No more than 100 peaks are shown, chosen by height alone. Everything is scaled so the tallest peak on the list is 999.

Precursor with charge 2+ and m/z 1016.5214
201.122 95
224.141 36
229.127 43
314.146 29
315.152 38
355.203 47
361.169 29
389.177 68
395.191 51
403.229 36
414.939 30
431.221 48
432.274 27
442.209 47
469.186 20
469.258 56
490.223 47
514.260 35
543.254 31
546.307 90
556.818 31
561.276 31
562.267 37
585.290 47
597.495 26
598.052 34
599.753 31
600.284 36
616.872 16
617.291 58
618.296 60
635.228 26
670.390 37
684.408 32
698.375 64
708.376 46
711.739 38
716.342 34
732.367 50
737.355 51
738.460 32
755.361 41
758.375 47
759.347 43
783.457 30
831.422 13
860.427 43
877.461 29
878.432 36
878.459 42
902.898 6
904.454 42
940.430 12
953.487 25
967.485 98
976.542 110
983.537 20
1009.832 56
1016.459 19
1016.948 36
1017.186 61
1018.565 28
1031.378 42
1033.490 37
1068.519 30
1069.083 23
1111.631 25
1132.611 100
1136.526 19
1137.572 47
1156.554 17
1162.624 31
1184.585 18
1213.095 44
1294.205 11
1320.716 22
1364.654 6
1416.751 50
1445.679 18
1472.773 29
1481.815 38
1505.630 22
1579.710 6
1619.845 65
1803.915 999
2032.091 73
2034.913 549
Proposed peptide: VEPSFGPWGVVQESTTAIK
Confidence in the match: 90%
Precursor error: -1.5 ppm
Share of listed intensity explained: 36%
Backbone bonds with an ion: 8 of 18
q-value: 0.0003
Species: Mus musculus
Neutral mass: 2031.028 Da
Residues whose order the peaks leave open: V1-E2, P3-S4, P7-W8, G9-V10, Q12-T15, T16-K19
Peak labels: 432.274 [y4]; 877.461 [y8]; 976.542 [y9]; 1132.611 [y11]; 708.376 [y13(2+)]; 1472.773 [y14]; 1619.845 [y15]; 1803.915 [y17]; 617.291 [b6]; 732.367 [y7-NH3]; 860.427 [y8-NH3]; 395.191 [b4-H2O]; 1137.572 [b11-H2O]; 201.122 [a2]; 361.169 [STTA internal]

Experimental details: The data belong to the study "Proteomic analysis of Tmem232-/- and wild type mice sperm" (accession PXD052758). The sample comes from Mus musculus. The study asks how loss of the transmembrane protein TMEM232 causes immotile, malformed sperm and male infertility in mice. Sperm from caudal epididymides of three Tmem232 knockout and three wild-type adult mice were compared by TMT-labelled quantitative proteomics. Digest: trypsin. Data were collected on timsTOF Pro. Peaks come from MaxQuant's processed lists, in which most multiply charged fragments are given as 1+.